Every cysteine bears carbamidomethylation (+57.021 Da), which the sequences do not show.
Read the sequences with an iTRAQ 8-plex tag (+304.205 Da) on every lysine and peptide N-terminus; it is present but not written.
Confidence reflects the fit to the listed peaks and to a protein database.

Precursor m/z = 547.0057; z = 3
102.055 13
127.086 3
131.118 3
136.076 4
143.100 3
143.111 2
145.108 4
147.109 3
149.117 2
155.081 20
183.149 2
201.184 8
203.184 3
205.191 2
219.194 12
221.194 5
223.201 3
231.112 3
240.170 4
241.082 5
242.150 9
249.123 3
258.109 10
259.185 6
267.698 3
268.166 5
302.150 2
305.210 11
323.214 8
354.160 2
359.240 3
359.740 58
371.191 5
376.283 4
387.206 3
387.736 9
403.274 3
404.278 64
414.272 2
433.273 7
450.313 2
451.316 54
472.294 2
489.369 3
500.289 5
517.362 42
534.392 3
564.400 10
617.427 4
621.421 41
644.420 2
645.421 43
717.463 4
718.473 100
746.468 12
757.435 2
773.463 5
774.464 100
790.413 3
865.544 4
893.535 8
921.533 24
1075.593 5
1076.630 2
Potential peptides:
1. VLQEFPGIK - confident
Elemental formula: C63[13C]14H127N17[15N]2O19; Error: -0.8 ppm; From protein: HMG box domain-containing protein (PTTT1_LOCUS14154, A0A8J9T9H9); Residues: 39-47; Taxon: Phaeodactylum tricornutum; Order taken from the database: none
Matched peaks:
m/z 102.06: imm E
m/z 127.09: internal PG-CO
m/z 155.08: internal PG
m/z 242.15: internal LQ
m/z 258.11: internal QE
m/z 268.17: internal PGI
m/z 302.15: internal FPG
m/z 305.21: tag ion
m/z 359.74: y4++
m/z 371.19: internal LQE
m/z 376.28: a1
m/z 404.28: b1
m/z 433.27: y5++
m/z 451.32: y1
m/z 489.37: a2
m/z 517.36: b2
m/z 564.40: y2
m/z 617.43: a3
m/z 621.42: y3
m/z 645.42: b3
m/z 718.47: y4
m/z 746.47: a4
m/z 757.44: b4-NH3
m/z 774.46: b4
m/z 865.54: y5
m/z 893.54: a5
m/z 921.53: b5

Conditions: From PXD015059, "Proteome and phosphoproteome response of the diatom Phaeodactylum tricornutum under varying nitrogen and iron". Taxonomy: Phaeodactylum tricornutum. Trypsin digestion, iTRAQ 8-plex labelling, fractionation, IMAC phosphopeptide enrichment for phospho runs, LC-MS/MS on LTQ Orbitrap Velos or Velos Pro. Experimental condition: material: cells. The protease used was trypsin. Instrument = LTQ Orbitrap Velos.